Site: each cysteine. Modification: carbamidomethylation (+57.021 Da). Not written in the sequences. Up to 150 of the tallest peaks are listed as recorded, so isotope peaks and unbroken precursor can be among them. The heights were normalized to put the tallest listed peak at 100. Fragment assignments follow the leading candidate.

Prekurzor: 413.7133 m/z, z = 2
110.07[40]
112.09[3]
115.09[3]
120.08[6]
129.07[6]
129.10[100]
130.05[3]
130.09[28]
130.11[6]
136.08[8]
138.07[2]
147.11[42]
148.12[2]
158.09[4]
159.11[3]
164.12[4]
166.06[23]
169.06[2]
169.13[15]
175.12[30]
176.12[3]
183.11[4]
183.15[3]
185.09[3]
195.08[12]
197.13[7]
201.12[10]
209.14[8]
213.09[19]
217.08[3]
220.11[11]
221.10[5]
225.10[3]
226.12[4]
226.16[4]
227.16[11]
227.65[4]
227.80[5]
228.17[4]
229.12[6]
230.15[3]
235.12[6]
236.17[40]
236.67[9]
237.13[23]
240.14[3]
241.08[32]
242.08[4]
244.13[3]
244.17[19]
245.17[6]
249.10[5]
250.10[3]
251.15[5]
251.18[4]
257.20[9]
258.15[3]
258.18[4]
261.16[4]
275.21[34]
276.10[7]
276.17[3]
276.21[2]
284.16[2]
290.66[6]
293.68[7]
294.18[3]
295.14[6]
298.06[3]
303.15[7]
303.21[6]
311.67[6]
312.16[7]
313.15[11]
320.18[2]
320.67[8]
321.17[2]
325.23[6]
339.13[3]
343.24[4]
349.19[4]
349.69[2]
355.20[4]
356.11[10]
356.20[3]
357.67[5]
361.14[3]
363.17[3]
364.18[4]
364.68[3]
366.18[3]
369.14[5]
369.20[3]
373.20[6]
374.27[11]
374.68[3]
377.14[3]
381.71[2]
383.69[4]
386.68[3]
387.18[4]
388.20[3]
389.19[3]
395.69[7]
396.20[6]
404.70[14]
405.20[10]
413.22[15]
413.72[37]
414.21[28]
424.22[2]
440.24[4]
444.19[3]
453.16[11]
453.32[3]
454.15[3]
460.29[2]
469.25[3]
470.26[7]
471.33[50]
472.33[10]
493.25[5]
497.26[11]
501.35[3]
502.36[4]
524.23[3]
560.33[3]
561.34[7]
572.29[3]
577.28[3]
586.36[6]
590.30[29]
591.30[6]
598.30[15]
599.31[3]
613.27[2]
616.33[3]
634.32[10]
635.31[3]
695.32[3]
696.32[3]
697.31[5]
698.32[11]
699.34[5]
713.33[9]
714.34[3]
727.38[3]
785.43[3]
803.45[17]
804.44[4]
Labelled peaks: 110.07 is immonium H; 112.09 is immonium R-NH3; 158.09 is y(1)-NH3; 175.12 is y(1); 176.12 is y(1) M+1; 201.12 is a(2); 229.12 is b(2); 312.16 is b(3)-H2O; 369.20 is y(3); 387.18 is b(4); 404.70 is precursor-H2O++; 405.20 is precursor-NH3++; 440.24 is y(4); 497.26 is y(5); 598.30 is y(6); 599.31 is y(6) M+1; 695.32 is y(7)-H2O; 713.33 is y(7)
Sequences that fit:
* LDTGAGHR 0.99
Modifications: none; Precursor mass error: +3.3 ppm; Backbone bonds with an ion: 6 of 7; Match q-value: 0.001; Protein match: 2-aminoethanethiol dioxygenase (Ado, Q6PDY2); Location: 124-131; Measured neutral mass: 825.412 Da

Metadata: Sample origin: Mus musculus. Digestion protease: trypsin. The fragmentation method was HCD, and the measurements were made on Orbitrap Exploris 480.